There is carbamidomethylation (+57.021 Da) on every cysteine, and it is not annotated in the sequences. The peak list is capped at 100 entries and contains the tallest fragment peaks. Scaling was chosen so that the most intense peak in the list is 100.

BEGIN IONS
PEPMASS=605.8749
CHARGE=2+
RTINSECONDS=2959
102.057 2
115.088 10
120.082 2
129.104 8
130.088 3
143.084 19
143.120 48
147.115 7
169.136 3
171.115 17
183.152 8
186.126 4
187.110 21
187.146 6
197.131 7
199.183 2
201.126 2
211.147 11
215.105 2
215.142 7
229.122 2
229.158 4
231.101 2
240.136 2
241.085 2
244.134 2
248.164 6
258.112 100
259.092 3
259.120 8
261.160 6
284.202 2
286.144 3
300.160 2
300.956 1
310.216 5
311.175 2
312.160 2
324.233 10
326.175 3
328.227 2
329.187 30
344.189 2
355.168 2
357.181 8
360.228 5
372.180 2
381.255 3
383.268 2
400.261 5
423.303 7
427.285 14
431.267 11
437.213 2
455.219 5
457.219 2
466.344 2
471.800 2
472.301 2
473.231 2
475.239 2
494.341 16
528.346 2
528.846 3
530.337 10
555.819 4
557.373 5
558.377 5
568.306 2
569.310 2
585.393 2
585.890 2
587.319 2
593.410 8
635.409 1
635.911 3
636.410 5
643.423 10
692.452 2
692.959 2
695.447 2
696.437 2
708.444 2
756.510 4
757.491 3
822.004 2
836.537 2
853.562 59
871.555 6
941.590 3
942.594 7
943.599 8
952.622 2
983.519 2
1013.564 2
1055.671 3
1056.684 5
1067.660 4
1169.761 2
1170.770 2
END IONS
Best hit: AADVPIIVAVNK isolated at M+1
Conf.: 90%
Modifications: none
Molecular formula: C55H96N14O16
Bond coverage: 10 of 11
Observed mass: 1209.735 Da (M+1 peak)
Residues whose order the peaks leave open: none
Peak annotations:
- a2, 115.088
- y1-H2O, 129.104
- y1-NH3, 130.088
- b2, 143.084
- VA-CO internal, 143.120
- y1, 147.115
- VP-CO internal, 169.136
- VA internal, 171.115
- PI-CO internal, 183.152
- DV-CO internal, 187.110
- VP internal, 197.131
- PI internal, 211.147
- DV internal, 215.105
- y2-NH3, 244.134
- b3, 258.112
- y2, 261.160
- IVA internal, 284.202
- ADV internal, 286.144
- VPI internal, 310.216
- DVP internal, 312.160
- PII internal, 324.233
- a4, 329.187
- b4, 357.181
- y3, 360.228
- IVAV internal, 383.268
- VPII internal, 423.303
- y8(2+), 427.285
- y4, 431.267
- PIIVA internal, 494.341
- y5, 530.337
- PIIVAV internal, 593.410
- y6, 643.423
- y7, 756.510
- y8-NH3, 836.537
- y8, 853.562
- y10, 1067.660

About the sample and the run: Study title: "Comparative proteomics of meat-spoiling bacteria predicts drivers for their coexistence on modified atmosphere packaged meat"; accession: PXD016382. The sample: material: bacterial cells; medium: meat simulation medium; time: exponential growth phase. Protein cleavage by trypsin. Acquired on Q Exactive HF-X with HCD.